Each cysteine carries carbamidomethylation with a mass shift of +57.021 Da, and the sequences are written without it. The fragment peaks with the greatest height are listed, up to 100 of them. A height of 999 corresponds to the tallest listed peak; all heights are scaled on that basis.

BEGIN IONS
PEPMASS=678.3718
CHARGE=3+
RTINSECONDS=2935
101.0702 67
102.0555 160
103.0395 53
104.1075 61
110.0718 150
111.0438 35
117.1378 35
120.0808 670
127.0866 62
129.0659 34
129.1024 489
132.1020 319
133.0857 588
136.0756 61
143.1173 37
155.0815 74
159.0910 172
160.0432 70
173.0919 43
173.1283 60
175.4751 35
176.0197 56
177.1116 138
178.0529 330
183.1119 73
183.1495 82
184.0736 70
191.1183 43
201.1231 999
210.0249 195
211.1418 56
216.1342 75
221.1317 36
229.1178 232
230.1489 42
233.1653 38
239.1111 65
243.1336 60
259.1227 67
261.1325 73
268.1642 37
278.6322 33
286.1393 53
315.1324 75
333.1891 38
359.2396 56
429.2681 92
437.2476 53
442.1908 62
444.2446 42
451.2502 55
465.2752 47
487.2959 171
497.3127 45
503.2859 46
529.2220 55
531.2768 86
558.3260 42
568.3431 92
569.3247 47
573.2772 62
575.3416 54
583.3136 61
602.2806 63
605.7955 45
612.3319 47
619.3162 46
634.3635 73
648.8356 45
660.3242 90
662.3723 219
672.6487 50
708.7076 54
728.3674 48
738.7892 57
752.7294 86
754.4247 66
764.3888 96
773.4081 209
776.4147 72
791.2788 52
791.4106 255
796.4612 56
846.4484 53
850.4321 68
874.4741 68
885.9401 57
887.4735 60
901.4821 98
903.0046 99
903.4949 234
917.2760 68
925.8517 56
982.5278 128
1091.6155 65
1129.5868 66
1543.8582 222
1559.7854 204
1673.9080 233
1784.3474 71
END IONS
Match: DLGPLTKAWFLESKDSLL - very high
Molecular formula: C95H149N21O28
Error: +2.7 ppm
Cleavages seen: 9 of 17
Annotation:
a2 201.12
Imm-F 120.08
y1 132.10
y7 791.41
b2 229.12
y6 662.37
y7-18 773.41
Imm-W 159.09
Imm-E 102.06
b9 982.53
y16^2 903.00
y15^2 874.47
b10 1129.59
y8-17 887.47
b16-18^2 885.94
b8 796.46
y5 575.34
b3 286.14
y10^2 619.32
y8-17^2 444.24
int(LGP) 268.16

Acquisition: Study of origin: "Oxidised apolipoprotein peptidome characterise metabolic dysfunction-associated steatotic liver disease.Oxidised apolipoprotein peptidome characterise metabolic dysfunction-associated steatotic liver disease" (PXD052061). In terms of species, the sample is from Homo sapiens. Serum from patients with biopsy-confirmed metabolic dysfunction-associated steatotic liver disease (MASLD) and matched healthy controls was profiled by untargeted low molecular weight proteomics and peptidomics. The goal was to find circulating peptides, especially oxidised apolipoprotein fragments, that distinguish MASLD from controls and relate to disease stage and metabolic features. Sample details: material: serum. Data were acquired on peptides that had not been treated with a protease. What were the spectra measured on? Q Exactive.